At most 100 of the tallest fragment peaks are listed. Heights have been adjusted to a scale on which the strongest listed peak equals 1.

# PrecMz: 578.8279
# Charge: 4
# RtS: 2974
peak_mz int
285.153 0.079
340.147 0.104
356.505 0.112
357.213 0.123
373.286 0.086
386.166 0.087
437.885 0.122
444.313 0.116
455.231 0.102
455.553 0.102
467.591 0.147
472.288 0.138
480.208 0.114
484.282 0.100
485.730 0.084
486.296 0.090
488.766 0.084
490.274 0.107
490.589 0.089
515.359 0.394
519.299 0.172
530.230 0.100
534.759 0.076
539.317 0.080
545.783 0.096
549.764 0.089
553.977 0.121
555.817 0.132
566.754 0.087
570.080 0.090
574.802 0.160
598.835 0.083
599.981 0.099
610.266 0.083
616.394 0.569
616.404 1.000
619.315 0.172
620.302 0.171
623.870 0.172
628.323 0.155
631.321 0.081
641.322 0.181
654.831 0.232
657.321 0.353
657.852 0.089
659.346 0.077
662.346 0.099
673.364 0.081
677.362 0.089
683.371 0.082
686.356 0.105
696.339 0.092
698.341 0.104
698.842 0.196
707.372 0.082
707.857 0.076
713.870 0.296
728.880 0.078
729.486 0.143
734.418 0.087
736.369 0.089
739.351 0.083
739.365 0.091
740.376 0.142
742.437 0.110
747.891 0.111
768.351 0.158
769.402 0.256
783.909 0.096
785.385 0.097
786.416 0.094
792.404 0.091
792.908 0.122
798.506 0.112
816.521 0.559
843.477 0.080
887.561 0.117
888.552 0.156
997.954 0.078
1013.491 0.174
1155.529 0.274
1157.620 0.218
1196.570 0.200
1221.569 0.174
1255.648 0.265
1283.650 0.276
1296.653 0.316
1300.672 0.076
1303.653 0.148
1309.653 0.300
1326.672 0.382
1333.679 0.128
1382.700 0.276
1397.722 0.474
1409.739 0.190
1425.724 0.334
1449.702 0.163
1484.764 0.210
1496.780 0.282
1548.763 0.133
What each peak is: y_6+ at 616.404, y_8+ at 816.521, y_5+ at 515.359, b_12+ at 1326.672, b_6+ at 657.321, b_13+ at 1425.724, b_12-NH3+ at 1309.653, b_14+ at 1496.780, b_11+ at 1255.648, b_12-H2O++ at 654.831, b_9+ at 1013.491, b_11-H2O++ at 619.315, b_11++ at 628.323, y_7+ at 729.486, b_14-NH3++ at 740.376, y_14+++ at 472.288, internal KDL at 357.213, b_15++ 13C at 792.908, y_9+ at 887.561, y_4+ at 444.313, y_8-H2O+ at 798.506, b_17+++ at 599.981, b_15++ at 792.404, y_3+ at 373.286, b_3+ at 285.153
Peptide: IGNEKDLQDKNAVASITAALLK 0.99
Molecular formula: C100H174N28O34
Monoisotopic mass: 2311.2747 Da
Precursor mass error: +3.4 ppm
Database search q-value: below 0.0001
Source protein: Insulinase family protein (D1632_17965, A0A3M7L9G8)
Measured neutral mass: 2311.282 Da
Order not fixed by the main ion series: I1-N3, E4-D6, L7-Q8, K10-N11, L20-K22

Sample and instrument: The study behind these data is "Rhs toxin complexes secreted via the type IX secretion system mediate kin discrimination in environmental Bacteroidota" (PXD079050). Organism(s): Chryseobacterium nematophagum. The sample: material: culture supernatant (secreted proteins); time: overnight culture; extract: TCA precipitation. Proteins were subjected to digestion with trypsin. Acquired on timsTOF HT.